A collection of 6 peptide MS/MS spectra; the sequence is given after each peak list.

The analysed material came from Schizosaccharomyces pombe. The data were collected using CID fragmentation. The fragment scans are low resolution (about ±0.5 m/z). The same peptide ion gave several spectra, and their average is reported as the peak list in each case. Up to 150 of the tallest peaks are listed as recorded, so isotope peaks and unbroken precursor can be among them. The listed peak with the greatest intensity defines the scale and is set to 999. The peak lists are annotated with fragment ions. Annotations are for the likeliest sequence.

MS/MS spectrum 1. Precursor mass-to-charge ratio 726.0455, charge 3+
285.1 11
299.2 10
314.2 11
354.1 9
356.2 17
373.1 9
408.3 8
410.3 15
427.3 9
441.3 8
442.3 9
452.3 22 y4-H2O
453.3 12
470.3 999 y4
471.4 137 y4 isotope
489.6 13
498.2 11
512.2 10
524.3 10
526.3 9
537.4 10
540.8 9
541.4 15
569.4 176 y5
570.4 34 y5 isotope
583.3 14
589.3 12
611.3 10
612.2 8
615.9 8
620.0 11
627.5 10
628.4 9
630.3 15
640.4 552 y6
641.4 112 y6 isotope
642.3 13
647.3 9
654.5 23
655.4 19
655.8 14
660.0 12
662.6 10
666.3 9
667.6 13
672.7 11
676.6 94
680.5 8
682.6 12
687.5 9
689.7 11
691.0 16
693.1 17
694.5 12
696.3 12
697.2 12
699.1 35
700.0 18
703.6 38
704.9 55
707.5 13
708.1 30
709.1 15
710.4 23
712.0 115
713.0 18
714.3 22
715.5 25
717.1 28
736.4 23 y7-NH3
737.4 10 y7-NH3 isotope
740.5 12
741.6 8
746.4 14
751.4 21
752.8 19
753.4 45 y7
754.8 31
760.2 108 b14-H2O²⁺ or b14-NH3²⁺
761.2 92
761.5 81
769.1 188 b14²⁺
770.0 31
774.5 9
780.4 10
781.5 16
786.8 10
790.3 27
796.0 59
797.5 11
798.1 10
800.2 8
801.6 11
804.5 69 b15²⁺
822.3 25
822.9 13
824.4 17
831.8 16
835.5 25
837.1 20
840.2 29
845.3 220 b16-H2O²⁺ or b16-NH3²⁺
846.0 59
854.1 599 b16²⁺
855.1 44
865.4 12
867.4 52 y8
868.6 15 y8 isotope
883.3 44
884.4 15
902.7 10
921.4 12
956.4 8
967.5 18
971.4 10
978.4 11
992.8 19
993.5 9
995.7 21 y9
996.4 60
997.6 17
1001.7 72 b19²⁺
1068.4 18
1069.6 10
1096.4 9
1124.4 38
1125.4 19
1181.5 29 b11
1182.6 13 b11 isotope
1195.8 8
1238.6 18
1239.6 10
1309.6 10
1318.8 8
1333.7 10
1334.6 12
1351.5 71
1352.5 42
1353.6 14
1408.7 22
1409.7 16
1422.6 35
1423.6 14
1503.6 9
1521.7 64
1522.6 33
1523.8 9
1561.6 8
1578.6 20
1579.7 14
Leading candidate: GKPASADM(ox)FFLQNIAVPPTR
Probability correct: 99%

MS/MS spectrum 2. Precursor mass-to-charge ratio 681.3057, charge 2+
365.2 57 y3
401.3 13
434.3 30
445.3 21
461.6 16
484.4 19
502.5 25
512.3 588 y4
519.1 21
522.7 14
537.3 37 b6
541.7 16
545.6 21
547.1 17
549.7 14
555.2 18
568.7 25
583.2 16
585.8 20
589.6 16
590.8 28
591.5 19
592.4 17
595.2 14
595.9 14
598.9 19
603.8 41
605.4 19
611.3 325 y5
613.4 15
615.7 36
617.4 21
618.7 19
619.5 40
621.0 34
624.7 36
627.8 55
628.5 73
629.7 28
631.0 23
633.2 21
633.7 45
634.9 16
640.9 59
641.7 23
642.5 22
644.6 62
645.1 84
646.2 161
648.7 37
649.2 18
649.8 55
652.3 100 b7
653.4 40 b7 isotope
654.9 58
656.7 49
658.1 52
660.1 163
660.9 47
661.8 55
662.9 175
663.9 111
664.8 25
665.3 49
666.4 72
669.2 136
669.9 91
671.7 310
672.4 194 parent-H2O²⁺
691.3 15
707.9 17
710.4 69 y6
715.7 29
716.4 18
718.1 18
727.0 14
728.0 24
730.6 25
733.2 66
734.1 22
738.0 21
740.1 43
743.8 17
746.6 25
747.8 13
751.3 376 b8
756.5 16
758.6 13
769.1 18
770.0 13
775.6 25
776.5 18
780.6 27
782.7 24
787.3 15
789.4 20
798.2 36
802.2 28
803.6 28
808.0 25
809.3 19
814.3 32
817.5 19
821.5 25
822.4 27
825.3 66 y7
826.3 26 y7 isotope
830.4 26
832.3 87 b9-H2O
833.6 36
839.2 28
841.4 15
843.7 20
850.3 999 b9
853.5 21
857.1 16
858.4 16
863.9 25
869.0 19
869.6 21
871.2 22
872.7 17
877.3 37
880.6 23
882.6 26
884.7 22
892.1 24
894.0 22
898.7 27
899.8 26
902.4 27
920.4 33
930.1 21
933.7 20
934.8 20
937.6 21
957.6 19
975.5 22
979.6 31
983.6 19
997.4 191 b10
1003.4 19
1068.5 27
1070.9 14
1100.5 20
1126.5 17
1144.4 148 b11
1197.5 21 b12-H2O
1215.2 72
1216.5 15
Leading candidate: GSM(ox)SSADVVFFAQ
Probability correct: 99%

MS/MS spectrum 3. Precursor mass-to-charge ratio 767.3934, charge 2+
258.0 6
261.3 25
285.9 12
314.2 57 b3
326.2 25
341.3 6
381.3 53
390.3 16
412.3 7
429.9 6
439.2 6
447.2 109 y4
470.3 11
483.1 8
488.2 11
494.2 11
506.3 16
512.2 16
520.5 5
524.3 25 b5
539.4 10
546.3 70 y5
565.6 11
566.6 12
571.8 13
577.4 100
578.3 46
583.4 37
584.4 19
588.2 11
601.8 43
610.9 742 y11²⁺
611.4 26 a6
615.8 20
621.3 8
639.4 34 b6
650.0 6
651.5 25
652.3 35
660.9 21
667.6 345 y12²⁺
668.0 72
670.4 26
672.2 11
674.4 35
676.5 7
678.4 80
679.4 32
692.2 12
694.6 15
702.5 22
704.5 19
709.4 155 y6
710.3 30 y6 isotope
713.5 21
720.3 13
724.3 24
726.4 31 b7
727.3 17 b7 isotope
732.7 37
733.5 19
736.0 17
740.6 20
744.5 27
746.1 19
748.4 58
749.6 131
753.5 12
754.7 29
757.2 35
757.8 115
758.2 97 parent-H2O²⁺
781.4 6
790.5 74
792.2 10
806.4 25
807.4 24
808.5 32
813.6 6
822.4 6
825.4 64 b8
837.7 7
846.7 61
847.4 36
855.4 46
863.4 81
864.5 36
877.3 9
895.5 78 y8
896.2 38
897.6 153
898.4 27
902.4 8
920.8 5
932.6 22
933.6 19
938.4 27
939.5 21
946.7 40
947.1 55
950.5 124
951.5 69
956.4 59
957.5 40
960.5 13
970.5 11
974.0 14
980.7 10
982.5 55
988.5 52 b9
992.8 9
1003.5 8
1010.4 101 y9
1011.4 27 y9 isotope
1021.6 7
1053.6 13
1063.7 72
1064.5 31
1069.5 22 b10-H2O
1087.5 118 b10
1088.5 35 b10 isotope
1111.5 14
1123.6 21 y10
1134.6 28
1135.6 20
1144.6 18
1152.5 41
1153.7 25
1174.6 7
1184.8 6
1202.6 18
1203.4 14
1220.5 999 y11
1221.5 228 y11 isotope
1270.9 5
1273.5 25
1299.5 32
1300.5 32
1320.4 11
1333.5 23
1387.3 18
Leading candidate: AEIPIDSVYVGENK
Probability correct: 99%

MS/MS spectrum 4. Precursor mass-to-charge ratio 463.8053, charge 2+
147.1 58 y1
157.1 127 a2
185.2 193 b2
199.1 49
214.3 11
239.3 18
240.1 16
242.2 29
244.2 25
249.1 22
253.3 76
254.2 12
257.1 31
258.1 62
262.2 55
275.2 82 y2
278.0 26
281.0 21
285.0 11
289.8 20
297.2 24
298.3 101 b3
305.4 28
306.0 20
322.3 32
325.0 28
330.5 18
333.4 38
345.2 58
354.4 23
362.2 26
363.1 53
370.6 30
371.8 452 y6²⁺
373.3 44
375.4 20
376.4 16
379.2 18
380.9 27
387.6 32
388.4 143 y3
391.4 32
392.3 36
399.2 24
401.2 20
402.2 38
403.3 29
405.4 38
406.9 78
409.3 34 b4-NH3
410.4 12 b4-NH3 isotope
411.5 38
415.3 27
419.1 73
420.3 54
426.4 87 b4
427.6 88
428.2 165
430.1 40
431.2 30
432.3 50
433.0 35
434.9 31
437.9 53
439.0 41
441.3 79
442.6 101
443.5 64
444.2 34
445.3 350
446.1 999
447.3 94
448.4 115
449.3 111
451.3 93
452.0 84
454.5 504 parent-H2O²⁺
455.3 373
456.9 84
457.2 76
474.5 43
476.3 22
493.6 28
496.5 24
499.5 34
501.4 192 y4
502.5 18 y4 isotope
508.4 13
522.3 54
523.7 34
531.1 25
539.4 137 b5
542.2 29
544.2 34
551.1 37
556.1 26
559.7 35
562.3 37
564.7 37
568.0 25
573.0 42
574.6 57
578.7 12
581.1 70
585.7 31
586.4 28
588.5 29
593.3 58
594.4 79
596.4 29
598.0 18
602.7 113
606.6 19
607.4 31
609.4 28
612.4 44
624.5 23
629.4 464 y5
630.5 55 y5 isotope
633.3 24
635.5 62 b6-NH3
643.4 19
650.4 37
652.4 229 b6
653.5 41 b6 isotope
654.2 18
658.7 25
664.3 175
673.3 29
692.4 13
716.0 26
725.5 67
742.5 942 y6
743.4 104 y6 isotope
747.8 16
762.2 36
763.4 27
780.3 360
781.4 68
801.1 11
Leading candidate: ALLQLIQK
Probability correct: 99%

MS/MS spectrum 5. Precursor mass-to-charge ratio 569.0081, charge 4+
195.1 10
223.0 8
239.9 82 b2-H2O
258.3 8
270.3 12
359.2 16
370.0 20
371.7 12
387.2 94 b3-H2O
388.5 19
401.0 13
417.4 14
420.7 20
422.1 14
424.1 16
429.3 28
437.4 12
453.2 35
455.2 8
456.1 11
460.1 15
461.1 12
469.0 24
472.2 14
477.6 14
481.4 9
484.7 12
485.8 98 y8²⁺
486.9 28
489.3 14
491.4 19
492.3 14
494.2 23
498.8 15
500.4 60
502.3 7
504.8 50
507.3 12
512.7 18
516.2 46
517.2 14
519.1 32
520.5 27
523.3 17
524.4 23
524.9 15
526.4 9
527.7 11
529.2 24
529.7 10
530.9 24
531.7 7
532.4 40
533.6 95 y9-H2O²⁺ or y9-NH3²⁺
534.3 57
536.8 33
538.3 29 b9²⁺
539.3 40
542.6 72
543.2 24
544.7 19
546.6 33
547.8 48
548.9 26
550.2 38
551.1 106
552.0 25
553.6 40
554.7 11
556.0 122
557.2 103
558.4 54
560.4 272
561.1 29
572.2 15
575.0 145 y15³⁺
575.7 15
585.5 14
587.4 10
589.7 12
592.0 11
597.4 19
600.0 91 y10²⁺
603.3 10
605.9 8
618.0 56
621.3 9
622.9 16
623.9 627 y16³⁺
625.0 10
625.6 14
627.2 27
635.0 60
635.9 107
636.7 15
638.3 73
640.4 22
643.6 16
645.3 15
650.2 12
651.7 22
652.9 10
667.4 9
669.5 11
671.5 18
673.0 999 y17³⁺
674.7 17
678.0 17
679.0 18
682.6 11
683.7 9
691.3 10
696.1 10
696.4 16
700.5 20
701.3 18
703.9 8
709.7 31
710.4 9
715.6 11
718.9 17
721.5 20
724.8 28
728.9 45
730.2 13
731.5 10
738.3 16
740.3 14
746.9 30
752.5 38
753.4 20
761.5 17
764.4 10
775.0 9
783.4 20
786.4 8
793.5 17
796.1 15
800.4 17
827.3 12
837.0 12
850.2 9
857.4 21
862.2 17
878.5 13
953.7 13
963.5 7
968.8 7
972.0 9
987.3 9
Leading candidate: EQFFHEGEADLLDNSQHEK
Probability correct: 98%

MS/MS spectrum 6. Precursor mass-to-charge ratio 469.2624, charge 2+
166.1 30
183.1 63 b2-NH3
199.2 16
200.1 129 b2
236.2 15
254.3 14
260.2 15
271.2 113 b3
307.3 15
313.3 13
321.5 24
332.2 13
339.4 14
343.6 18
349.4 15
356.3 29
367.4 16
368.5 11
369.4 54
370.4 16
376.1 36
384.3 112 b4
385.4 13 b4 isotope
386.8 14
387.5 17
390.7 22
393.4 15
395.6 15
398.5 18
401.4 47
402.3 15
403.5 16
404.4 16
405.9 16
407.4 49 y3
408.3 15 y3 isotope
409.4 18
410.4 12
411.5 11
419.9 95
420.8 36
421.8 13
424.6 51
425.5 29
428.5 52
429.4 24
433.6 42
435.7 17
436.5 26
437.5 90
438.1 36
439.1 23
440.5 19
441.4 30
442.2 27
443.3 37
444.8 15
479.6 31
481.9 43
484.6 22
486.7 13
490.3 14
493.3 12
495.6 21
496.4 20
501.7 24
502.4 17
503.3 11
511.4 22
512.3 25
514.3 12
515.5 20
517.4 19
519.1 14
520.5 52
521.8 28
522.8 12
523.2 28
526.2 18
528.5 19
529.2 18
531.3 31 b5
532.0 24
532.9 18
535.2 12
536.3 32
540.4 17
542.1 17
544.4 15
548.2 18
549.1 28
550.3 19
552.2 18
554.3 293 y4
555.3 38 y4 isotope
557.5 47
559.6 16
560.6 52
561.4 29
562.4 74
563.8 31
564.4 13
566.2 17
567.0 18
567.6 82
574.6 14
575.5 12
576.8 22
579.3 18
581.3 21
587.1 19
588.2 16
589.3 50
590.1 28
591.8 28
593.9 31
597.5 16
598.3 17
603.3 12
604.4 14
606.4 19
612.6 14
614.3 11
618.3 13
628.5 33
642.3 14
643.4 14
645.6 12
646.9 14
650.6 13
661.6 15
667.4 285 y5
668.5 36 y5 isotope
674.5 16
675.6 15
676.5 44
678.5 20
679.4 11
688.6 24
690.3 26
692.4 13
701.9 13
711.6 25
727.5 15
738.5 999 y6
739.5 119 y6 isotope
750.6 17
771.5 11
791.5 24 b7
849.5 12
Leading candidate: AQALFM(ox)LK
Probability correct: 99%